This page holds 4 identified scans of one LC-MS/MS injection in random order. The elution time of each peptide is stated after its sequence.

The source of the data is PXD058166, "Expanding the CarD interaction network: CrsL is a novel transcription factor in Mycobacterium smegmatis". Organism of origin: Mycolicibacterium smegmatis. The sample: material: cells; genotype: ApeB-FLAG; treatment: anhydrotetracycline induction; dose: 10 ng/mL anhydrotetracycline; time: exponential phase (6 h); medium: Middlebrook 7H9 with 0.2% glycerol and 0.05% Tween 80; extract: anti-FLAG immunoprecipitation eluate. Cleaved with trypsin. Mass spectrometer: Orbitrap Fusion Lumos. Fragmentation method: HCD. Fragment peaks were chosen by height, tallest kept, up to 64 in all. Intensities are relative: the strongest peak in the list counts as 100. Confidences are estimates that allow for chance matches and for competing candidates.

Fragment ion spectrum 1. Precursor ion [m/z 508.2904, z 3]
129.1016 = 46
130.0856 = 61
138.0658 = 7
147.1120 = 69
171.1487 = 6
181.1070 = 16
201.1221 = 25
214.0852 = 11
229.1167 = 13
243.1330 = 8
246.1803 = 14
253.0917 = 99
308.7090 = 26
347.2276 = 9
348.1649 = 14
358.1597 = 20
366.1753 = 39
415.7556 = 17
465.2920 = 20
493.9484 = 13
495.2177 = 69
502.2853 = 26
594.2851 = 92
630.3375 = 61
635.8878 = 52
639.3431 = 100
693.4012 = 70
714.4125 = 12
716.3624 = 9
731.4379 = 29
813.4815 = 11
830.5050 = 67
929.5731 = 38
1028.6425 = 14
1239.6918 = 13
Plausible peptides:
- HDIEVVVDRLTVK (0.99)
Identified fragments:
mz,ion
147.1120,y(1)
246.1803,y(2)
347.2276,y(3)
308.7090,y(5)^2
731.4379,y(6)
830.5050,y(7)
415.7556,y(7)^2
929.5731,y(8)
465.2920,y(8)^2
1028.6425,y(9)
635.8878,y(11)^2
693.4012,y(12)^2
253.0917,b(2)
366.1753,b(3)
495.2177,b(4)
594.2851,b(5)
639.3431,b(11)^2
129.1016,y(1)-H2O
130.0856,y(1)-NH3
714.4125,y(6)-NH3
813.4815,y(7)-NH3
348.1649,b(3)-H2O
630.3375,b(11)-H2O^2
502.2853,parent-H2O^3
201.1221,int TV
229.1167,int DI
243.1330,int IE
358.1597,int DIE
Eluted at 34.2 min

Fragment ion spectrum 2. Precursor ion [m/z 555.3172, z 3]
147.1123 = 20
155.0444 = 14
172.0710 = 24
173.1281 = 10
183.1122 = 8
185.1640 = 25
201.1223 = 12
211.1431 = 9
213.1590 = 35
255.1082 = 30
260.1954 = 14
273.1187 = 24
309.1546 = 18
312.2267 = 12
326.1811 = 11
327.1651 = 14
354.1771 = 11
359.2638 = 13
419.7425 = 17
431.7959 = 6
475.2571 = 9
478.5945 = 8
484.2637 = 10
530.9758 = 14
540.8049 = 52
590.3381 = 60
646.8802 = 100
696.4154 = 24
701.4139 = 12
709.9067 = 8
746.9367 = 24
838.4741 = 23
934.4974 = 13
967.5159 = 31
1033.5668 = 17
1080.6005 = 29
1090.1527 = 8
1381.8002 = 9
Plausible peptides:
- GNTVIVIEHNLDVIK (0.99)
Identified fragments:
mz,ion
147.1123,y(1)
260.1954,y(2)
359.2638,y(3)
701.4139,y(6)
838.4741,y(7)
419.7425,y(7)^2
967.5159,y(8)
484.2637,y(8)^2
1080.6005,y(9)
540.8049,y(9)^2
590.3381,y(10)^2
646.8802,y(11)^2
696.4154,y(12)^2
746.9367,y(13)^2
172.0710,b(2)
273.1187,b(3)
475.2571,y(8)-H2O^2
155.0444,b(2)-NH3
255.1082,b(3)-H2O
354.1771,b(4)-H2O
173.1281,int TV-CO
183.1122,int TV-H2O
185.1640,int VI-CO
201.1223,int TV
213.1590,int VI
312.2267,int VIV
Eluted at 44.3 min

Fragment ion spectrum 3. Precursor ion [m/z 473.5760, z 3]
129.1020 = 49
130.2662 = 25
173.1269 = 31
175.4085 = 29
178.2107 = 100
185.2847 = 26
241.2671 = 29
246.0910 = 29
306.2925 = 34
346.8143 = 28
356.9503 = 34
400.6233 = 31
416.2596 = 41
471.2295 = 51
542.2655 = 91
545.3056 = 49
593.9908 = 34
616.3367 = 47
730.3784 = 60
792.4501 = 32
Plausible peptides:
- RAQDAFNAELQR (0.99)
Identified fragments:
mz,ion
416.2596,y(3)
545.3056,y(4)
616.3367,y(5)
730.3784,y(6)
471.2295,b(4)
542.2655,b(5)
Eluted at 22.3 min

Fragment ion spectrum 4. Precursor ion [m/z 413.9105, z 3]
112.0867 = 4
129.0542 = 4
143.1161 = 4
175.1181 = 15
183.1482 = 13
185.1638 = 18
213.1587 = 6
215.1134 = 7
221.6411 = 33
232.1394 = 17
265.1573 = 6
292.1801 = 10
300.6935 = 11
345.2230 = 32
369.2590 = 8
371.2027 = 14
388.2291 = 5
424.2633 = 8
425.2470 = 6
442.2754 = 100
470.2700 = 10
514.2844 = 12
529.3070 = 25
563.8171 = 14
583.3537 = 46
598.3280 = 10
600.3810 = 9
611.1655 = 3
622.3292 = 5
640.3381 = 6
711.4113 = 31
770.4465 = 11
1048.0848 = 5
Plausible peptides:
- LVRVDQSPIGR (0.99)
Identified fragments:
mz,ion
175.1181,y(1)
232.1394,y(2)
345.2230,y(3)
442.2754,y(4)
221.6411,y(4)^2
529.3070,y(5)
265.1573,y(5)^2
514.2844,y(9)^2
563.8171,y(10)^2
213.1587,b(2)
369.2590,b(3)
583.3537,b(5)
292.1801,b(5)^2
711.4113,b(6)
215.1134,y(2)-NH3
424.2633,y(4)-H2O
425.2470,y(4)-NH3
640.3381,y(6)-NH3
185.1638,a(2)
371.2027,int RVD
470.2700,int VRVD
112.0867,immonium R-NH3
Eluted at 22.2 min